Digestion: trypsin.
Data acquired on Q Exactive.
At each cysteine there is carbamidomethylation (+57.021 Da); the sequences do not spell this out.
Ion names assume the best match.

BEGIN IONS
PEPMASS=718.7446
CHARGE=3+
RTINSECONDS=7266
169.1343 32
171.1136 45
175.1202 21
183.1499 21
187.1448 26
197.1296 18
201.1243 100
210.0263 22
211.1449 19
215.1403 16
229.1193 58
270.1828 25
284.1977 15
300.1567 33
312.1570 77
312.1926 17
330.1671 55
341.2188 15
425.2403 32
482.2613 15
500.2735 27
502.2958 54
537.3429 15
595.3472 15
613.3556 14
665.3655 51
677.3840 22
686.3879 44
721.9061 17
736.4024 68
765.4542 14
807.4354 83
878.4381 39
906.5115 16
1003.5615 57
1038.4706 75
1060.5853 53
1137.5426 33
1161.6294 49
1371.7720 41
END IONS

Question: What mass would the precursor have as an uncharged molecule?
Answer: 2153.212 Da [(m/z − 1.00728) × 3].

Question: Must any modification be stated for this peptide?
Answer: No, nothing to report.

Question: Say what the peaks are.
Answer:
502.2958 → y5
665.3655 → y6 +Y
736.4024 → y7 +A
807.4354 → y8 +A
906.5115 → y9 +V
1003.5615 → y10 +P
1060.5853 → y11 +G
1161.6294 → y12 +T
1371.7720 → y14 +PL
686.3879 → y14^2
721.9061 → y15^2 +A
229.1193 → b2 +DI
330.1671 → b3 +T
500.2735 → b5 +IG
613.3556 → b6 +L
677.3840 → y14-H2O^2
312.1570 → b3-H2O
425.2403 → b4-H2O
482.2613 → b5-H2O
595.3472 → b6-H2O
765.4542 → b8-H2O
201.1243 → a2
169.1343 → internal PV-CO
171.1136 → internal IG
183.1499 → internal PL-CO
187.1448 → internal IT-CO
197.1296 → internal PV
211.1449 → internal PL
215.1403 → internal IT
270.1828 → internal GLV
284.1977 → internal IGL
312.1926 → internal PLT
341.2188 → internal GLVA

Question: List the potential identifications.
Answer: DITIGLVAPLTGPVAAYGAQVK - 0.99

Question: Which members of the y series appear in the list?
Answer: y5, y6, y7, y8, y9, y10, y11, y12, y14 and y15.

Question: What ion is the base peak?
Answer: Identity of m/z 201.1243: a2 - the first 2 residues (DI), charge 1+, minus CO.

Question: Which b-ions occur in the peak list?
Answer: b2, b3, b5 and b6.

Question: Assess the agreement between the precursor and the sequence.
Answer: Theoretical m/z = 718.7438, thus error = +1.1 ppm.